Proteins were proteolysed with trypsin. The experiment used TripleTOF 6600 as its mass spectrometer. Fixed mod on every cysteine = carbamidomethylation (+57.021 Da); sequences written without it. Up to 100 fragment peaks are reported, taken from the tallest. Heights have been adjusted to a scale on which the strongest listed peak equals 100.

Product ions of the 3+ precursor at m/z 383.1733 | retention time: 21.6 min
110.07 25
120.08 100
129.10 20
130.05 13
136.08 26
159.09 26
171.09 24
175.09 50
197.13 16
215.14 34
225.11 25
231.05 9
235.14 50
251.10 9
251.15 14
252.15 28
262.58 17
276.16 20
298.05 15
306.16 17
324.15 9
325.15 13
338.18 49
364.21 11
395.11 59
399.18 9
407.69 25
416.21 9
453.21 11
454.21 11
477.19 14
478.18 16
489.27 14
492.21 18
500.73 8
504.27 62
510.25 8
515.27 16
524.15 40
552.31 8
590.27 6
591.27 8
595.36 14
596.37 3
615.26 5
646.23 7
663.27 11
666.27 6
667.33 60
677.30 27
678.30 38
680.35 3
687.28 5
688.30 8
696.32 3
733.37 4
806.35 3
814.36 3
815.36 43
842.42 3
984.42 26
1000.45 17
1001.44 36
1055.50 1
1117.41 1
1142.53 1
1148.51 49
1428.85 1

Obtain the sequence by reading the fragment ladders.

A precursor at m/z 383.1733 with charge 3+ means a neutral mass of 1146.498 Da.

For the y series, read from the C-terminus and start from water plus a proton (19.018):
y2 338.18: +319.16 = tentatively R + Y, order unknown
y3 453.21: +115.03 = D
y4 590.27: +137.06 = H
y5 677.30: +87.03 = S
y6 814.36: +137.06 = H
y7 1000.45: +186.09 = W
The whole peptide (MH+) lies 147.06 above the last y ion, matching F

Combined: FWHSHD<gap 319.16>. These steps give only the mass of each gap.

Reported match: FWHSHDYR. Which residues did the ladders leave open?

The gap of 319.16 is YR, calculated 319.164.
Peptide mass: 1146.500 Da (calculated).

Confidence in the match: 0.99
Labelled peaks:
110.07,imm H
120.08,imm F
136.08,imm Y
159.09,imm W
306.16,a2
338.18,y2
399.18,y6-NH3^2+
407.69,y6^2+
453.21,y3
477.19,int. HSHD
492.21,y7-NH3^2+
500.73,y7^2+
590.27,y4
677.30,y5
814.36,y6
1000.45,y7